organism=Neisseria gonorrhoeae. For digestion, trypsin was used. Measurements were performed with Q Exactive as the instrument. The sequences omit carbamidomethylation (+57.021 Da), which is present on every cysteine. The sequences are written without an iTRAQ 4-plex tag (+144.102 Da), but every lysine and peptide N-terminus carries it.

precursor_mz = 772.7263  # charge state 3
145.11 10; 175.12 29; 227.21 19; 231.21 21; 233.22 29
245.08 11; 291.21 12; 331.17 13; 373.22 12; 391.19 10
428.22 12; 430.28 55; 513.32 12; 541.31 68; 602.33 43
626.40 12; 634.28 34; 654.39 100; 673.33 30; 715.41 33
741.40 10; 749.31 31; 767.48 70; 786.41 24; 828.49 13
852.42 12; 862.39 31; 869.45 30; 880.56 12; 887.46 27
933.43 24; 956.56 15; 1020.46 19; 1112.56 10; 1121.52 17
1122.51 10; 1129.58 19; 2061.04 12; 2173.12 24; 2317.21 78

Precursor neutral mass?
The neutral mass is 2315.157 Da, from (m/z − 1.00728) × 3.

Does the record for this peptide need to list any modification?
No reportable modification.

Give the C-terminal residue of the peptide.
Arginine (R)

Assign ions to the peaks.
tag ion 145.11 | y1 175.12 | internal DE 245.08 | b2 331.17 | y3 391.19 | b3 428.22 | a4 513.32 | b4 541.31 | a5 626.40 | y5 634.28 | b5 654.39 | y6 749.31 | b6 767.48 | y7 862.39 | b7 880.56 | y8 933.43 | y9 1020.46 | y10 1121.52

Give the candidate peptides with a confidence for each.
DAPILLLDEATSALDNESER
P(correct): 0.99
Probably mixed in: LDENGLTLEVQQLLGDGVVR, 3+, precursor 771.43. Ions: b2 373.22 | y4 430.28 | y6 602.33 | b5 673.33 | y7 715.41 | b6 786.41 | y8 828.49 | b7 887.46 | y9 956.56 | b9 1129.58